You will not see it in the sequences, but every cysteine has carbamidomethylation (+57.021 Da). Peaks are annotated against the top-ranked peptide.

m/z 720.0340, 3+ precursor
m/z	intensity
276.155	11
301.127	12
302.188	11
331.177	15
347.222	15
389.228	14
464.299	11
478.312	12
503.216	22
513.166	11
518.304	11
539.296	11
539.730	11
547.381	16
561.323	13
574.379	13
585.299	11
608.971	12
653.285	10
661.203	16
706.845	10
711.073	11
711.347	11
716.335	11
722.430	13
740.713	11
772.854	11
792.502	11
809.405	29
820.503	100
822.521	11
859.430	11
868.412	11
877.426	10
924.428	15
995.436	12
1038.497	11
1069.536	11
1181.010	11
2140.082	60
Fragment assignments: y2 (276.155), y6 (809.405), y7 (924.428), b7 (820.503)
Best match: FPLHLLVWNNDYEQLEK [0.90]
Mods: none
Elemental formula: C102H148N24O28
Calculated monoisotopic mass: 2157.0895 Da
Precursor mass error: -4.3 ppm
Intensity explained: 24%
Backbone bonds with an ion: 4 of 16
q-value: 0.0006
Protein: Ankyrin repeat domain-containing protein 13A (Ankrd13a, Q80UP5)
Protein positions: 11-27
Organism: Mus musculus
Measured neutral mass: 2157.080 Da

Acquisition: Organism of origin: Mus musculus. Experimental condition: material: sperm from caudal epididymis; time: 8 weeks old; multiplexed genotypes: Tmem232 knockout and wild type. The digest was prepared with trypsin. For these measurements the instrument was timsTOF Pro. Charge deconvolution was applied to those fragments whose charge was readable.